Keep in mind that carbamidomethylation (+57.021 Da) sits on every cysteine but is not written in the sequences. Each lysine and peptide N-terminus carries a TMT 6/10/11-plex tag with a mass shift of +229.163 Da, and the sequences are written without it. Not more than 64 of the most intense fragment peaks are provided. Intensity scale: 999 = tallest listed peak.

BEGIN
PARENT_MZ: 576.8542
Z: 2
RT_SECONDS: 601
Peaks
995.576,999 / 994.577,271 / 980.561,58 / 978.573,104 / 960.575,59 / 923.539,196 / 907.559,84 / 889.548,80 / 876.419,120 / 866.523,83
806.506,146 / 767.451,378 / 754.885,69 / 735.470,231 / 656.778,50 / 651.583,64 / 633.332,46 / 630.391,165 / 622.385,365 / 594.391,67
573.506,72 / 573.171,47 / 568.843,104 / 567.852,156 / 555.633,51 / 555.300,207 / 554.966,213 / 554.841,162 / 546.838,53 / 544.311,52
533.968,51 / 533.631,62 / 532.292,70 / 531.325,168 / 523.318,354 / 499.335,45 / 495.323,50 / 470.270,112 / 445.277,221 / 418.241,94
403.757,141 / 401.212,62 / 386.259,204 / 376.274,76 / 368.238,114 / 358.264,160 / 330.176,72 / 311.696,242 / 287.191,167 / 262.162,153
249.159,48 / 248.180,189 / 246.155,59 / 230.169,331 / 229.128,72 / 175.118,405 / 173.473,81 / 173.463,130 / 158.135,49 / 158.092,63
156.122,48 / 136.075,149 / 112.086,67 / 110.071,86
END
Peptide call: GVHVIATAR (99%)
Modified residues: only the fixed ones | Calculated mass: 1151.6978 Da | Mass error: -3.4 ppm | Backbone bonds with an ion: 8 of 8 | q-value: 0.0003 | Protein: Acylglycerone-phosphate reductase-like protein (CTHT_0037250, G0S7W7) | Location: 32-40 | Organism: Chaetomium thermophilum
Matched peaks: 175.12 y1, 767.45 y7, 622.39 b4, 523.32 b3, 230.17 tag ion, 311.70 b4^2, 735.47 b5, 445.28 b7-18^2, 386.26 b2, 531.33 y5, 287.19 b1, 630.39 y6, 358.26 a2, 567.85 precursor-18^2, 806.51 b6, 403.76 b6^2, 368.24 b5^2, 418.24 y4, 110.07 imm. H, 907.56 b7, 866.52 y8, 889.55 b7-18, 229.13 y2-17, 330.18 y3-17, 594.39 a4, 112.09 imm. R-17, 158.09 y1-17, 401.21 y4-17, 960.58 b8-18, 246.16 y2, 495.32 a3

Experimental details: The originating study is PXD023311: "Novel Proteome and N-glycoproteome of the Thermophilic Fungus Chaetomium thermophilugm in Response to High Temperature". The sample material stems from Thermochaetoides thermophila. Sample conditions: strain: CGMCC 3.17990; material: mycelium; medium: CCM medium; time: 3 days growth; temperature: 30, 50 and 55 °C mixed in one TMT set; fraction: 6. The digestion used trypsin. The fragmentation method was HCD, and the measurements were made on Q Exactive Plus.